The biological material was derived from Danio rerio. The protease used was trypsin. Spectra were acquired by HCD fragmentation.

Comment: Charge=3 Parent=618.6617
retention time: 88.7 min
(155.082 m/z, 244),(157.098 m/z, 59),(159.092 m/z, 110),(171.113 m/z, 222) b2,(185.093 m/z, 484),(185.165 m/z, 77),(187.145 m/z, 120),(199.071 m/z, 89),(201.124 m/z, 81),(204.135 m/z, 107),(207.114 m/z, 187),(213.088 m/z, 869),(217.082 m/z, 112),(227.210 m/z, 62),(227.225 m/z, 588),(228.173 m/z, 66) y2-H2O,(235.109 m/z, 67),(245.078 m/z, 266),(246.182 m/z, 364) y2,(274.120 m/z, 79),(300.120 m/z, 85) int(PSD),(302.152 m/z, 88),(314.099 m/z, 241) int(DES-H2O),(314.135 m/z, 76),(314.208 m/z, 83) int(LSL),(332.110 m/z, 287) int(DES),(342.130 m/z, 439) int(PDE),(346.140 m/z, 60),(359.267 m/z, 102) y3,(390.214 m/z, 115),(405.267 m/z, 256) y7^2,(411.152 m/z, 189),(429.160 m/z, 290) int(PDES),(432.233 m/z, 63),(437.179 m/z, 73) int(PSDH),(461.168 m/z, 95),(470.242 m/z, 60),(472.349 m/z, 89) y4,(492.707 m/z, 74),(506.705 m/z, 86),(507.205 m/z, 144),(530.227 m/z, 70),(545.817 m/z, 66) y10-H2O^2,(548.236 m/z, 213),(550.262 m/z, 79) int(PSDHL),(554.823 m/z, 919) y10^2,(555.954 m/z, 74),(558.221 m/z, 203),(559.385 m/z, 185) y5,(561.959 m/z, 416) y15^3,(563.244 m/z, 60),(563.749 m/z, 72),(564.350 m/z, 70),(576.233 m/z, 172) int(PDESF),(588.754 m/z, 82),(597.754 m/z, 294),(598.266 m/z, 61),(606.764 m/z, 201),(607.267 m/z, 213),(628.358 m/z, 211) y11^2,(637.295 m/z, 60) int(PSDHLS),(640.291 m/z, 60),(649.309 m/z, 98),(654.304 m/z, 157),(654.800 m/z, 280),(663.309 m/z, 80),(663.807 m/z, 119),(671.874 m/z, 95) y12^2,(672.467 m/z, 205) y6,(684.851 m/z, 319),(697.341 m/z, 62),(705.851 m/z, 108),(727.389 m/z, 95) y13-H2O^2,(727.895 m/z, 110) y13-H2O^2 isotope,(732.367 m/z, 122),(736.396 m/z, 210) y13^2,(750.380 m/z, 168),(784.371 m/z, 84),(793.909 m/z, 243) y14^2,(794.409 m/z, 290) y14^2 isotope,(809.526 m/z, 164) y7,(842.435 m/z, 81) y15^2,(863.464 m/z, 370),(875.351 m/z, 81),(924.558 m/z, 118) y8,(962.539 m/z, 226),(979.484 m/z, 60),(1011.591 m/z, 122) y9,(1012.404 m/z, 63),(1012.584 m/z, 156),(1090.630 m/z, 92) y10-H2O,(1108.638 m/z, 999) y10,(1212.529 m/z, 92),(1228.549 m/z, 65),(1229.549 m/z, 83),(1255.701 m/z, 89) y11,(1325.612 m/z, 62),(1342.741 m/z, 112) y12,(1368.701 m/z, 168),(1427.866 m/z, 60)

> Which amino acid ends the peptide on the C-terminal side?
Residue: lysine (K).

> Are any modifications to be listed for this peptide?
None to report.

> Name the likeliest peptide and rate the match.
GLPDESFPSDHLSLLVK (99%)